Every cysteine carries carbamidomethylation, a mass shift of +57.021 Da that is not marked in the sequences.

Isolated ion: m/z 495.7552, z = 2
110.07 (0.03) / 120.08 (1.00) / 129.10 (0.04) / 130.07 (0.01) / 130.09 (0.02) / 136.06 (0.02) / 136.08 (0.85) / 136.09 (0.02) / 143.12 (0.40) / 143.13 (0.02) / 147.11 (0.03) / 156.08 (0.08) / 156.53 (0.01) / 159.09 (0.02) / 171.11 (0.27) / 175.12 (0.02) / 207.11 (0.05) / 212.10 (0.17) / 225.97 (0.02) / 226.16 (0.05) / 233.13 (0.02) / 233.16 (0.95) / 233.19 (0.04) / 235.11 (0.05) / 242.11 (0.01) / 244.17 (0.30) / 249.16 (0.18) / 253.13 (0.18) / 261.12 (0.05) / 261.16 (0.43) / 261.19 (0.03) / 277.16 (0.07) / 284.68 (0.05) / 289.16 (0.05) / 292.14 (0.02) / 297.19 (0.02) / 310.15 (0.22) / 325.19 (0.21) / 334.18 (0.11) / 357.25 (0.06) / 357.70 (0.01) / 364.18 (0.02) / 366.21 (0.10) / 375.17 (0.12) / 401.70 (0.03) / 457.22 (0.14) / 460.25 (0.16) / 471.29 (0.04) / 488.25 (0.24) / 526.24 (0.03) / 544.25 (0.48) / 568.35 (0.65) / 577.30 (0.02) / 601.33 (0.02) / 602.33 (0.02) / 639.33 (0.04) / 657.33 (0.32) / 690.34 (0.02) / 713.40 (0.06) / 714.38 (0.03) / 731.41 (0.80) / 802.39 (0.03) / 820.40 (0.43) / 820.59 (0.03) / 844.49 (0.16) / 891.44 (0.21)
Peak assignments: 156.08 = y1 +H; 253.13 = y2 +P; 310.15 = y3 +G; 457.22 = y4 +F; 544.25 = y5 +S; 657.33 = y6 +L; 820.40 = y7 +Y; 891.44 = y8 +A; 171.11 = b2 +VA; 334.18 = b3 +Y; 292.14 = y3-H2O; 526.24 = y5-H2O; 639.33 = y6-H2O; 802.39 = y7-H2O; 401.70 = y7-H2O 2+; 143.12 = a2; 249.16 = int(YL-CO); 277.16 = int(YL); 110.07 = imm H; 120.08 = imm F; 136.08 = imm Y
Suggested sequence: VAYLSFGPH, almost certain, 99%
Molecular formula: C48H67N11O12
Calculated mass: 989.4971 Da
Cleavages seen: 8 of 8
Observed mass: 989.496 Da
Termini: one end was not made by the enzyme
Stretches of unproven order: none

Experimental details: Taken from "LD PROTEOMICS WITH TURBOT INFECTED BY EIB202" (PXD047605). Sample: Scophthalmus maximus. The protease used was trypsin. Mass spectrometer Q Exactive HF, fragmentation HCD.